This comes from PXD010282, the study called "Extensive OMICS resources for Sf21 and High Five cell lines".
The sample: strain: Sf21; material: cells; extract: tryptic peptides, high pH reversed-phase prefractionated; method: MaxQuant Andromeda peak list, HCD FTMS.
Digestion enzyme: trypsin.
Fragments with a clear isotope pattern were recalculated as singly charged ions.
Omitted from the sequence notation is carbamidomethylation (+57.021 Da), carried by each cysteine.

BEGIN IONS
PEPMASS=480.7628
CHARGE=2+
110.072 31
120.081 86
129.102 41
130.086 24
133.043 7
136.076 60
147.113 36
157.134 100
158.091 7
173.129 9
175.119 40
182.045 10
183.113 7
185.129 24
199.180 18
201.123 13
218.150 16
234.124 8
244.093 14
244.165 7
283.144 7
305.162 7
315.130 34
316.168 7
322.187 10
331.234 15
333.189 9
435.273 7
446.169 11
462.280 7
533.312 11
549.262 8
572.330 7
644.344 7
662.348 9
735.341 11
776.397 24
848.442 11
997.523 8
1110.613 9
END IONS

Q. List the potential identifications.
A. ALDQAMLAK
Estimated confidence: near certain, 99%
Alternatives: none

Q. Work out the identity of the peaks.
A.
* 129.102 = y1-H2O
* 130.086 = y1-NH3
* 147.113 = y1
* 157.134 = a2
* 185.129 = b2
* 201.123 = y2-NH3
* 218.150 = y2
* 315.130 = int. DQA
* 316.168 = int. AML
* 331.234 = y3
* 446.169 = int. DQAM
* 533.312 = y5
* 644.344 = y6-NH3
* 776.397 = y7

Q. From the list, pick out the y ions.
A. y1, y2, y3, y5 and y7.

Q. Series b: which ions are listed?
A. b2.